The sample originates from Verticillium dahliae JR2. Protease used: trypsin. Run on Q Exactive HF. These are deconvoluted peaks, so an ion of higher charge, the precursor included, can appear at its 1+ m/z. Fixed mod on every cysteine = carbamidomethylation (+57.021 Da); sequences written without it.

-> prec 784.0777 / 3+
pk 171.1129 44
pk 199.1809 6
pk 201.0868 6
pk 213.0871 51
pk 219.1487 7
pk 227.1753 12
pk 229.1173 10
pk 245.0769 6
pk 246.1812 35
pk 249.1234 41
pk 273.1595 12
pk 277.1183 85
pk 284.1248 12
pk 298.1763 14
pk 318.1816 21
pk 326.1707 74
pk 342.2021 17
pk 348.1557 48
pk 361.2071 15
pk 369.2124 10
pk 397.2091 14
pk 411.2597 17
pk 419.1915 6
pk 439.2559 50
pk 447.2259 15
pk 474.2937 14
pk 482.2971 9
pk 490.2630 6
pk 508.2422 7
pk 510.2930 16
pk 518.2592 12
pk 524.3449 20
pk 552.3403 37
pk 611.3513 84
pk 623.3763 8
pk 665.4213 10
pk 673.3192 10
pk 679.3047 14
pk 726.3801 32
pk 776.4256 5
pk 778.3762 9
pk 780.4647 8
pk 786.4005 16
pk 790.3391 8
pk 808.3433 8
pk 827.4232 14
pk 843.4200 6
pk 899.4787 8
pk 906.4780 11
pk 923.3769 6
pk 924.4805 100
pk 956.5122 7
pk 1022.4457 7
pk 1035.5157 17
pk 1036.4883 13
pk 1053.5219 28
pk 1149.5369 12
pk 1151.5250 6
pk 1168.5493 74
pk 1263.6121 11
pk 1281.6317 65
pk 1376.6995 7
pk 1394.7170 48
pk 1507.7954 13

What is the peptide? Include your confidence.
{"AVFEAPDILLLDEPTN(deam)HLDVK": "99%"}

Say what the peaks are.
| m/z | ion |
|---|---|
| 171.1129 | b2 |
| 199.1809 | int(IL-28) |
| 201.0868 | int(EA) |
| 213.0871 | int(PD) |
| 227.1753 | int(IL) |
| 229.1173 | int(DI) |
| 245.0769 | int(DE) |
| 246.1812 | y2 |
| 249.1234 | int(FE-28) |
| 277.1183 | int(FE) |
| 284.1248 | int(APD) |
| 318.1816 | b3 |
| 326.1707 | int(PDI) |
| 342.2021 | int(DIL) |
| 348.1557 | int(FEA) |
| 361.2071 | y3 |
| 397.2091 | int(APDI) |
| 439.2559 | int(PDIL) |
| 447.2259 | b4 |
| 474.2937 | y4 |
| 490.2630 | a5 |
| 518.2592 | b5 |
| 552.3403 | int(PDILL) |
| 611.3513 | y5 |
| 665.4213 | int(PDILLL) |
| 679.3047 | int(PTN(deam)HLD) |
| 726.3801 | y6 |
| 827.4232 | y7 |
| 843.4200 | b8 |
| 906.4780 | y8-18 |
| 924.4805 | y8 |
| 956.5122 | b9 |
| 1035.5157 | y9-18 |
| 1036.4883 | y9-17 |
| 1053.5219 | y9 |
| 1151.5250 | y10-17 |
| 1168.5493 | y10 |
| 1263.6121 | y11-18 |
| 1281.6317 | y11 |
| 1376.6995 | y12-18 |
| 1394.7170 | y12 |
| 1507.7954 | y13 |

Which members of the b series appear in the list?
b2, b3, b4, b5, b8 and b9.